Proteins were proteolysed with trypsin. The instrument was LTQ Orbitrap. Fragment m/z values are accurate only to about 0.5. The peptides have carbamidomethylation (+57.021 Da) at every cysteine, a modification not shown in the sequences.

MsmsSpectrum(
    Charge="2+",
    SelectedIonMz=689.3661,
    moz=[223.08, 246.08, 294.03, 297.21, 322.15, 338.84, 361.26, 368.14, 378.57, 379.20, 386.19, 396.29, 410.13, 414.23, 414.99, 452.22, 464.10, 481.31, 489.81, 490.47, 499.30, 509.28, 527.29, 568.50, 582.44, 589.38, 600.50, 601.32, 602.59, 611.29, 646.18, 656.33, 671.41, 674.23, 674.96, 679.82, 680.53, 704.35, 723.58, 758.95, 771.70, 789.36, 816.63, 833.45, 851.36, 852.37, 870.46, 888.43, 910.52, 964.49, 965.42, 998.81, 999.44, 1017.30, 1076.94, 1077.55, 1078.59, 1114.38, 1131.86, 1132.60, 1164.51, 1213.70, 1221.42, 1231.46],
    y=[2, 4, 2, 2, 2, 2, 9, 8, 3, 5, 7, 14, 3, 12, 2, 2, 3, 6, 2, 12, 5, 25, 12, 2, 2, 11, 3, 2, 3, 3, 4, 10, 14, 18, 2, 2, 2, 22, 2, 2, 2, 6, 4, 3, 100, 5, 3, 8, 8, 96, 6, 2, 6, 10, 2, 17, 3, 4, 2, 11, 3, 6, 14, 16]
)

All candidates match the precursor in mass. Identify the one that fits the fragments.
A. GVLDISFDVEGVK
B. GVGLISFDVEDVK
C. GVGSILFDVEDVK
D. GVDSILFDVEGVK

C = GVGSILFDVEDVK. The number of matched b and y ions is 6 for A, 17 for B, 20 for C and 6 for D.

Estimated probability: 0.99
Annotated peaks: 246.08 [y(2)], 361.26 [y(3)], 490.47 [y(4)], 589.38 [y(5)], 704.35 [y(6)], 851.36 [y(7)], 964.49 [y(8)], 1077.55 [y(9)], 1164.51 [y(10)], 1221.42 [y(11)], 611.29 [y(11)(2+)], 414.23 [b(5)], 527.29 [b(6)], 674.23 [b(7)], 789.36 [b(8)], 888.43 [b(9)], 1017.30 [b(10)], 1132.60 [b(11)], 1231.46 [b(12)], 833.45 [y(7)-H2O], 396.29 [b(5)-H2O], 509.28 [b(6)-H2O], 656.33 [b(7)-H2O], 870.46 [b(9)-H2O], 999.44 [b(10)-H2O], 1114.38 [b(11)-H2O], 1213.70 [b(12)-H2O], 386.19 [a(5)], 499.30 [a(6)], 680.53 [p-H2O(2+)], 852.37 [y(7) isotope], 965.42 [y(8) isotope], 1078.59 [y(9) isotope]